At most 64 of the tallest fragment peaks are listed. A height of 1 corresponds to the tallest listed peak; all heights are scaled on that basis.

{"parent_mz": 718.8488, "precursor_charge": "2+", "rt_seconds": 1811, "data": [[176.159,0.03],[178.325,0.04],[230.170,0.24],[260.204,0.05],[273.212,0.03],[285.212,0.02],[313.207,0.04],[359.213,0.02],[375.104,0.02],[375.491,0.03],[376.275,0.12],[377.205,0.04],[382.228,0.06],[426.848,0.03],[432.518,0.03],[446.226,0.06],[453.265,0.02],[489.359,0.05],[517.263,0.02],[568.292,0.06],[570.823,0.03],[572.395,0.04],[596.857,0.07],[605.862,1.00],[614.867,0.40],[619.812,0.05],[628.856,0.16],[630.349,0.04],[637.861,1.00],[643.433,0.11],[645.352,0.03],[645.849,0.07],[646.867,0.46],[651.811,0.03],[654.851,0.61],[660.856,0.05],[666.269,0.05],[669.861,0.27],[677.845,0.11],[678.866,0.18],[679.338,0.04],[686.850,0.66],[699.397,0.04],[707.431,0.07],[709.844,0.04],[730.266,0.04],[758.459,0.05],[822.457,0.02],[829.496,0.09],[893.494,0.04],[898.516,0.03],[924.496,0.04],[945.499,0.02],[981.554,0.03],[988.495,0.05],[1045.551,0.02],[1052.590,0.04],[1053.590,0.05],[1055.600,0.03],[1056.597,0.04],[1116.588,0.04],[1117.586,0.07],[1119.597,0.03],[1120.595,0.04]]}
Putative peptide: [TMT6plex]-M[Oxidation]S[Phospho]ADAM[Oxidation]LK[TMT6plex] - 90%
Modified residues: a TMT 6/10/11-plex tag on the N-terminus, oxidation on M1, phosphorylation on S2, oxidation on M6 and a TMT 6/10/11-plex tag on K8 | Formula: C51[13C]8H104N11[15N]2O21PS2 | Error: -1.9 ppm | Explained intensity: 27% | From protein: Troponin I, fast skeletal muscle (Tnni2, P13412) | Organism: Mus musculus
Interpreted peaks:
230.170,whole tag
376.275,y1
377.205,b1
446.226,b2-H3PO4
489.359,y2
517.263,b3-H3PO4
572.395,y3-CH4SO
643.433,y4-CH4SO
666.269,b4-CH4SO
669.861,precursor-H3PO4²⁺
686.850,precursor-CH4SO²⁺
707.431,y4
709.844,precursor-H2O²⁺
730.266,b4
758.459,y5-CH4SO
822.457,y5
829.496,y6-CH4SO
893.494,y6

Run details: Sampled organism(s): Mus musculus. The sample: strain: C57BL/6J; material: quadriceps muscle; extract: TiO2 phosphopeptide enrichment (acetyl-lysine flow-through); sex: female; mixed groups: young, aged, aged + Corylin, pooled reference. Digestion enzyme: trypsin. Instrument: Orbitrap Fusion Lumos.